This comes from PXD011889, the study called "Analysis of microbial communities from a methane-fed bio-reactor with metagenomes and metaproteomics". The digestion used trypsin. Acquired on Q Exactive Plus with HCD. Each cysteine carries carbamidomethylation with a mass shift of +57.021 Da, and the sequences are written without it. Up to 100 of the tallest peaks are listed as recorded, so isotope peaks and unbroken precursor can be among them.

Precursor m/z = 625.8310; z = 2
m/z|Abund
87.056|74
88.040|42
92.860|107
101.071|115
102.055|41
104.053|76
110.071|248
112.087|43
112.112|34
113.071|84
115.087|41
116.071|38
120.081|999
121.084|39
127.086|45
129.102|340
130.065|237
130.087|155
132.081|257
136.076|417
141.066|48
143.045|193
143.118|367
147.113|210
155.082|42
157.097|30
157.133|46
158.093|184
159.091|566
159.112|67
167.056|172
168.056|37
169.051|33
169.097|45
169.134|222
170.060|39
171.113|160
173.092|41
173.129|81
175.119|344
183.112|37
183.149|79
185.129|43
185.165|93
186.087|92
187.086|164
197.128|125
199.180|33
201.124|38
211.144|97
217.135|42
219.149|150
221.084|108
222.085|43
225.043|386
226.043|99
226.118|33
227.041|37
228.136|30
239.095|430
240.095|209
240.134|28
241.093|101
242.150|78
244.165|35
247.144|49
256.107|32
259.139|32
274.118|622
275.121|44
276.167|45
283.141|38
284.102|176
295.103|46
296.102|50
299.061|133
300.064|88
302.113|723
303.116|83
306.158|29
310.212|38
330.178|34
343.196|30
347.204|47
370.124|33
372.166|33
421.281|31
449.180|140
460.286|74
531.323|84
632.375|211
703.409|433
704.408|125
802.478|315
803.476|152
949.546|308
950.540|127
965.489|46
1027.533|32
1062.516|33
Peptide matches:
1. DWFVATALATR | 99%
PTMs: none
Theoretical neutral mass: 1249.6455 Da
Precursor mass error: +1.5 ppm
Explained intensity: 50%
Fragment annotation: 120.081 is immonium F, 302.113 is b2, 274.118 is a2, 159.091 is immonium W, 703.409 is y7, 143.118 is int VA-CO, 175.119 is y1, 802.478 is y8, 949.546 is y9, 632.375 is y6, 158.093 is y1-NH3, 284.102 is b2-H2O, 171.113 is int VA, 803.476 is y8 M+1, 219.149 is int FV-CO, 449.180 is b3, 704.408 is y7 M+1, 531.323 is y5, 303.116 is b2 M+1, 460.286 is y4, 247.144 is int FV, 347.204 is y3, 157.133 is int AL-CO, 276.167 is y2, 275.121 is a2 M+1, 185.129 is int AL, 112.087 is immonium R-NH3, 88.040 is a1, 155.082 is int AT-H2O, 173.092 is int AT, 121.084 is immonium F M+1, 330.178 is y3-NH3, 259.139 is y2-NH3, 343.196 is int VATA